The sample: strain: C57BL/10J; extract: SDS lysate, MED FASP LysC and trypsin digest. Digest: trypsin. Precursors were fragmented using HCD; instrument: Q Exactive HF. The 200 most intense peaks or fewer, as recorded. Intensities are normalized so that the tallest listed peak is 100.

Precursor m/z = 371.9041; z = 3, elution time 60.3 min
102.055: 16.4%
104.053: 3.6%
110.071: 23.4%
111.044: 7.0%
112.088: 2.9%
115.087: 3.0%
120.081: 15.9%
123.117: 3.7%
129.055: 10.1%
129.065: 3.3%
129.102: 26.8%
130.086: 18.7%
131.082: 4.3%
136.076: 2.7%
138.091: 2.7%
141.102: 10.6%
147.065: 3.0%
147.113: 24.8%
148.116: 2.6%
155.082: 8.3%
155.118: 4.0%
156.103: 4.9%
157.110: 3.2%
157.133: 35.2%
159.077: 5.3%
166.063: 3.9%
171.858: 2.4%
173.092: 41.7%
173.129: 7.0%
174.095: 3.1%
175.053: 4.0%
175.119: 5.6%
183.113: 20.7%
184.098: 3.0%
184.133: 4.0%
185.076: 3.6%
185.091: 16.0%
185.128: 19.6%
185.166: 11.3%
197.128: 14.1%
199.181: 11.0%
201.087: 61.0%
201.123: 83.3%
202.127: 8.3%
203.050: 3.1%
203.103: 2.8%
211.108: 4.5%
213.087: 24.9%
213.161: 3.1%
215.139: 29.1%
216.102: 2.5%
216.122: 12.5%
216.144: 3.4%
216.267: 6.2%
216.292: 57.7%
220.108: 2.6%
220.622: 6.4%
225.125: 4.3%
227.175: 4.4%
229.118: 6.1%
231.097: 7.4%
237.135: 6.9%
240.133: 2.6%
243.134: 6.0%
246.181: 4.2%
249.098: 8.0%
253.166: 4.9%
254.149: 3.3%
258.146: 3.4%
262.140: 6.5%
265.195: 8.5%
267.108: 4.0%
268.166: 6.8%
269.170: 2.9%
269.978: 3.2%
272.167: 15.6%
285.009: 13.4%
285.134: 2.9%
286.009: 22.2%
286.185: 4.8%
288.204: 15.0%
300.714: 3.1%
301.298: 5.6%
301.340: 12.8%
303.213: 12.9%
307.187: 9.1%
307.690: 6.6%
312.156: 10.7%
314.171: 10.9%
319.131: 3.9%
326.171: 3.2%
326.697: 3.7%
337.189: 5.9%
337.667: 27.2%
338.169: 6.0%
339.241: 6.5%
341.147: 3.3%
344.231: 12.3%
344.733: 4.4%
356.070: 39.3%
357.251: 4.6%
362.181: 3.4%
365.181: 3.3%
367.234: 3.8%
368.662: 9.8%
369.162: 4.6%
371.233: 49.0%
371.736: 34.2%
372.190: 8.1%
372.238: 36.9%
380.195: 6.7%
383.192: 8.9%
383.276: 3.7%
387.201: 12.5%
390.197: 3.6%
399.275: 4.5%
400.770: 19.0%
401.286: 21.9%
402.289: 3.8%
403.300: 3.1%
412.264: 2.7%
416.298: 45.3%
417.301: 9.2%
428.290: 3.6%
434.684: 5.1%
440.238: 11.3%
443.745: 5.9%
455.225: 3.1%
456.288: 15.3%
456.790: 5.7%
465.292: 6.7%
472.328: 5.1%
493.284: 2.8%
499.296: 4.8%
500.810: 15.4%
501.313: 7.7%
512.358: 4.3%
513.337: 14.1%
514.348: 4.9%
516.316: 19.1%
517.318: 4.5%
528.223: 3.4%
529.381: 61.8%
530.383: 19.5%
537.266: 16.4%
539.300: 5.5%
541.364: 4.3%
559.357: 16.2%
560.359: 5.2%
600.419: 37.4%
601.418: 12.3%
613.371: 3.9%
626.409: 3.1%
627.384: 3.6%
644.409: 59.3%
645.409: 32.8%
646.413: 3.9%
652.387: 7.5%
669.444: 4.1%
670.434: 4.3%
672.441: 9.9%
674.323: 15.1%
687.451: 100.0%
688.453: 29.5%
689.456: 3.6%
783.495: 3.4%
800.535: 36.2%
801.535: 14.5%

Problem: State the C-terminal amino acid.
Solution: Lysine (K)

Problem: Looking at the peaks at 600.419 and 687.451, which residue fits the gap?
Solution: Between the peaks lies a gap of 87.032, matching serine (S), for which the residue mass is 87.032.

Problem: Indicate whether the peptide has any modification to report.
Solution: No, there is none to report.

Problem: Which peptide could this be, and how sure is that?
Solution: IAELSAIIRK
How sure: 99%
Other candidates: nothing close

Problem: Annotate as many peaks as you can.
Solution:
102.06,immonium E
112.09,immonium R-NH3
129.10,y1-H2O
130.09,y1-NH3
147.11,y1
148.12,y1 M+1
157.13,a2
185.13,b2
265.20,y4++
286.19,y2-NH3
300.71,y5++
303.21,y2
314.17,b3
344.23,y6++
344.73,y6++ M+1
383.28,internal IIR
399.28,y3-NH3
400.77,y7++
416.30,y3
417.30,y3 M+1
456.29,y8-H2O++
456.79,y8-H2O++ M+1
465.29,y8++
500.81,y9++
501.31,y9++ M+1
512.36,y4-NH3
529.38,y4
530.38,y4 M+1
600.42,y5
601.42,y5 M+1
669.44,y6-H2O
687.45,y6
688.45,y6 M+1
689.46,y6 M+2
800.54,y7
801.54,y7 M+1
Likely also present: LEHLITELVHQR (4+), giving y1 175.12, b2 243.13, b3 380.20, y3 440.24, y4 539.30, y5 652.39